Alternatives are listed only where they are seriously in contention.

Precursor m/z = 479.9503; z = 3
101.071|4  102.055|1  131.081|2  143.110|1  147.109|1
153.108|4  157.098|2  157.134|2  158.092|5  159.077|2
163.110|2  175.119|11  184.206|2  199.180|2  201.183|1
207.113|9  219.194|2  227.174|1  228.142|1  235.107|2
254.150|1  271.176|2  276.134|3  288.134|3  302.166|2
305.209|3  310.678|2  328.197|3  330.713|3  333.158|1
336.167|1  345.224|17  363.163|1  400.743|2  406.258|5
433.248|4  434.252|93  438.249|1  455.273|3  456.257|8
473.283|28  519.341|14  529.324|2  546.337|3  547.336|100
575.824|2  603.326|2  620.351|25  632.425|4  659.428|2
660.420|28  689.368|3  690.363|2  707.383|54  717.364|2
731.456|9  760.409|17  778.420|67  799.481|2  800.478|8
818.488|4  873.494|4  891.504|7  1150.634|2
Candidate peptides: {"[iTRAQ8plex]-ELIASFQGLR": 0.99}
Chemical formula: C58[13C]7H108N17[15N]O18 | Calculated monoisotopic mass: 1436.8294 Da | Error: -0.2 ppm | Intensity explained: 92% | Source protein: magnesium chelatase (CHLH, B5Y3F4) | Observed mass: 1436.829 Da | Residues the ladder does not order: none
Matched peaks:
- 547.336: b2
- 434.252: b1
- 778.420: y7
- 707.383: y6
- 660.420: b3
- 473.283: y4
- 620.351: y5
- 345.224: y3
- 760.409: y7-H2O
- 519.341: a2
- 175.119: y1
- 207.113: internal SF-CO
- 731.456: b4
- 456.257: y4-NH3
- 800.478: b5-H2O
- 891.504: y8
- 406.258: a1
- 158.092: y1-NH3
- 818.488: b5
- 873.494: y8-H2O
- 632.425: a3
- 101.071: Imm-Q
- 276.134: internal FQ
- 328.197: y3-NH3
- 305.209: cleaved tag
- 689.368: y6-H2O
- 455.273: y4-H2O
- 199.180: internal LI-CO
- 235.107: internal SF
- 1150.634: b8
- 690.363: y6-NH3
- 529.324: b2-H2O
- 131.081: internal AS-CO
- 159.077: internal AS
- 271.176: y2-NH3
- 302.166: y5-NH3^2
- 310.678: y5^2
- 603.326: y5-NH3
- 227.174: internal LI
- 102.055: Imm-E
- 363.163: internal SFQ

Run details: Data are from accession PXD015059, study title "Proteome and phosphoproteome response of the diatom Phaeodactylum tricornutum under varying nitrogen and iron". Sample source (organism): Phaeodactylum tricornutum. Sample conditions: material: cells. Cleaved with trypsin. The mass spectrometer was LTQ Orbitrap Velos.